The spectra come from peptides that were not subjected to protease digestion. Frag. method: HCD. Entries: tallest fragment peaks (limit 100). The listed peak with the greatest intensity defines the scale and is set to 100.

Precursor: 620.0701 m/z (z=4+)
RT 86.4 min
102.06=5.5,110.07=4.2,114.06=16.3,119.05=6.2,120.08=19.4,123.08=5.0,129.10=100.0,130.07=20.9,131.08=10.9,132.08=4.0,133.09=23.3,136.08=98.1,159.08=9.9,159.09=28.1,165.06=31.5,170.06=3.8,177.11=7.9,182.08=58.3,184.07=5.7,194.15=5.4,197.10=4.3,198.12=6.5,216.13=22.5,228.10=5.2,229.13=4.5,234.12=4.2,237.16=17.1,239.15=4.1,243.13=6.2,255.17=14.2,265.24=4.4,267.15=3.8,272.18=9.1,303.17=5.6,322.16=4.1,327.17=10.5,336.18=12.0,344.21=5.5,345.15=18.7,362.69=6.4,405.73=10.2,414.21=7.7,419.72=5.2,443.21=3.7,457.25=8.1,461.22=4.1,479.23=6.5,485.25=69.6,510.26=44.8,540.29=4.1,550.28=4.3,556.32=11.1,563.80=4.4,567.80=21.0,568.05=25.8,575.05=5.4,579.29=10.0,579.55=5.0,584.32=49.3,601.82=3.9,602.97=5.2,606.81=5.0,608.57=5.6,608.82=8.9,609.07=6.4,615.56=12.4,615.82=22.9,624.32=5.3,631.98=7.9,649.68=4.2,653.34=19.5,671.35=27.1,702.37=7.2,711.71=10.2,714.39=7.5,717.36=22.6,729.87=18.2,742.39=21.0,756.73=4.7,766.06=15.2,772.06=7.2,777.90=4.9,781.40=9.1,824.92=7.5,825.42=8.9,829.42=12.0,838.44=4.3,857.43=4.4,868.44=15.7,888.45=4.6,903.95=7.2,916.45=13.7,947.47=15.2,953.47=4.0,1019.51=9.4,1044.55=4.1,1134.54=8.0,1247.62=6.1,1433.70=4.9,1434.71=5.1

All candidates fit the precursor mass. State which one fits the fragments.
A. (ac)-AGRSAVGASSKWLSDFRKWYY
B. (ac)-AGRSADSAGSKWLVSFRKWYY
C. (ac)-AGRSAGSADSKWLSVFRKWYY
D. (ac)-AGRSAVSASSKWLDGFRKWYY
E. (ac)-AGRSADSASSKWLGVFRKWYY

(ac)-AGRSAVSASSKWLDGFRKWYY, listed as D. b and y ions with a match: 13 for A, 10 for B, 10 for C, 34 for D and 10 for E.

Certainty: very high
Peak identities:
ion	m/z
b1	114.06
imm F	120.08
internal-SA-CO	131.08
imm Y	136.08
internal-SA	159.08
imm W	159.09
y1	182.08
internal-SK-H2O	198.12
internal-SK	216.13
b5-H2O++	234.12
b5++	243.13
internal-SSK	303.17
b7++	336.18
y2	345.15
b8-H2O++	362.69
b4	414.21
a5	457.25
b5	485.25
y7++	510.26
y12+++	550.28
a6	556.32
y13+++	579.29
b6	584.32
y14+++	602.97
b12-H2O++	606.81
p-H2O++++	615.56
b12++	615.82
y9++	624.32
y15+++	631.98
b18+++	649.68
b7-H2O	653.34
b7	671.35
b19+++	711.71
a8	714.39
y10++	717.36
b14++	729.87
b8	742.39
b20+++	766.06
y11++	781.40
y12++	824.92
y12++ 13C	825.42
b9	829.42
y13++	868.44
a10	888.45
y14++	903.95
b10	916.45
y15++	947.47
y7	1019.51
b11	1044.55
y8	1134.54
y9	1247.62
y10	1433.70
y10 13C	1434.71